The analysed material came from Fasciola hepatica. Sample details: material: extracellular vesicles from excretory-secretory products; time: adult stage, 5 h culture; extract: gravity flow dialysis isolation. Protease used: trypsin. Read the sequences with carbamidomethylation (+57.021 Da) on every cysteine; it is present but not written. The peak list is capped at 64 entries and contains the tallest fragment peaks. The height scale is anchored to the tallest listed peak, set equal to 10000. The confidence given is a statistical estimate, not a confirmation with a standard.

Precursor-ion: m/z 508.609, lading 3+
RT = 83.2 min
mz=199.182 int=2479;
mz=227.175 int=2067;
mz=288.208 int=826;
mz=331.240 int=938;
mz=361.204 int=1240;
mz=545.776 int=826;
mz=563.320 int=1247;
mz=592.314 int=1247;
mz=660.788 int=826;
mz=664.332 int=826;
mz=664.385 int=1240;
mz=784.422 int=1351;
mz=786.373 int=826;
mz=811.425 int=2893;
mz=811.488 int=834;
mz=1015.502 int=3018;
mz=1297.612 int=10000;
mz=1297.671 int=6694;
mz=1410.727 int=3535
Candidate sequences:
* LIDENKFTTMLAK: 0.90
Modified residues: none | Molecular formula: C68H114N16O21S | Intensity explained: 46% | Cleavages seen: 5 of 12 | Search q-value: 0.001
Peak identities:
| m/z | ion |
|---|---|
| 199.182 | a2 |
| 227.175 | b2 |
| 331.240 | y3 |
| 563.320 | y5 |
| 811.425 | y7 |
| 1297.671 | y11 |
| 1410.727 | y12 |